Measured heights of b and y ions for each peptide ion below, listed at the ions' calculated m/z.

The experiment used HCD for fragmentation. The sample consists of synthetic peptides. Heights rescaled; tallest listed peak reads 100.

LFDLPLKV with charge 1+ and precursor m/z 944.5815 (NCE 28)
246.181 26 y2
261.160 5 b2
359.265 4 y3
376.187 45 b3
456.318 100 y4
489.271 12 b4
569.402 28 y5
586.324 20 b5
684.429 9 y6
699.408 11 b6
827.503 7 b7

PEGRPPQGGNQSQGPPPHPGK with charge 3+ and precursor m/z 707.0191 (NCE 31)
147.113 8 y1
204.134 11 y2
227.103 17 b2
301.187 100 y3
365.206 18 y7^2+
381.698 9 b7^2+
393.716 5 y8^2+
438.720 5 b9^2+
440.225 26 b4
495.741 16 b10^2+
535.299 9 y5
559.771 30 b11^2+
603.286 23 b12^2+
632.352 31 y6
667.316 22 b13^2+
695.827 11 b14^2+
729.404 43 y7
744.353 5 b15^2+
762.389 14 b7
786.426 79 y8
819.411 7 b8
840.416 13 y17^2+
841.406 7 b17^2+
909.935 42 b18^2+
914.484 7 y9
946.977 25 y19^2+
990.475 14 b10
1001.516 30 y10
1011.499 24 y20^2+
1118.534 11 b11
1205.566 10 b12
1333.624 7 b13
1357.661 5 y14
1390.646 9 b14

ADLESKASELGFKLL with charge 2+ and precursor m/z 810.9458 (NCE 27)
187.071 4 b2
245.186 12 y2
300.155 18 b3
373.281 27 y3
429.198 14 b4
516.230 10 b5
520.349 5 y4
551.275 3 b11^2+
553.334 1 y10^2+
577.371 12 y5
596.850 8 y11^2+
624.809 1 b12^2+
644.325 6 b6
661.372 8 y12^2+
688.856 10 b13^2+
690.455 10 y6
715.362 13 b7
717.914 36 y13^2+
745.398 100 b14^2+
775.427 8 y14^2+
819.497 3 y7
906.529 10 y8
931.437 10 b9
977.567 16 y9
1044.521 12 b10
1101.542 13 b11
1105.662 6 y10
1192.694 15 y11
1248.611 35 b12
1321.736 5 y12
1376.706 7 b13